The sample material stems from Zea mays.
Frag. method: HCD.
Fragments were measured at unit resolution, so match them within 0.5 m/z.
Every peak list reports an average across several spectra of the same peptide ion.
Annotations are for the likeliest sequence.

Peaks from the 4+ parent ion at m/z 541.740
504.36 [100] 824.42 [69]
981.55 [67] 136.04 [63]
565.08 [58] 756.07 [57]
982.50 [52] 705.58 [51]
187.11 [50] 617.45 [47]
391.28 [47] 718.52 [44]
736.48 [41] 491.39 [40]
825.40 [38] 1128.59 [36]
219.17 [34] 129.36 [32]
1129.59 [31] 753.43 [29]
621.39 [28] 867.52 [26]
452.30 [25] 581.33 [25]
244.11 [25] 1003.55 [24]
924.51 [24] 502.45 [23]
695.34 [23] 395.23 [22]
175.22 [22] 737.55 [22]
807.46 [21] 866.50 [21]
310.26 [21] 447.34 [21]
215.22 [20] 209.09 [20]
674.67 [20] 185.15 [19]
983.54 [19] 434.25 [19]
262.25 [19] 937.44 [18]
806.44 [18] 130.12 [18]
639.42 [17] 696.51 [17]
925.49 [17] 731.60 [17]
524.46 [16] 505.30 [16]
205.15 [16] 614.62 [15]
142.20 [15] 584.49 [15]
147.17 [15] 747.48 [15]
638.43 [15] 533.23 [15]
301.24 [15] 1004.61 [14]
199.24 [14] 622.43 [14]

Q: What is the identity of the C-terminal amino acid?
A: Residue: lysine (K).

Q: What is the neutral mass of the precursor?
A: It is 2162.931 Da, since (m/z − 1.00728) × 4 gives that value.

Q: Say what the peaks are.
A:
824.42,b9
981.55,y9
136.04,immonium Y
565.08,y10++
982.50,y9 13C
736.48,y6
825.40,b9 13C
1128.59,y10
1129.59,y10 13C
621.39,y5
867.52,y7
452.30,b5
581.33,b6
924.51,y8
695.34,b8
395.23,b4
737.55,y6 13C
310.26,y2
447.34,y3
209.09,b2
434.25,b5-H2O or y7++
937.44,b10
806.44,b9-H2O
925.49,y8 13C
614.62,y11++
147.17,y1
638.43,b7
622.43,y5 13C

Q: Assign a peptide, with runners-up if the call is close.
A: HAGEGEGGEIVFGGMDSSHYK [99%]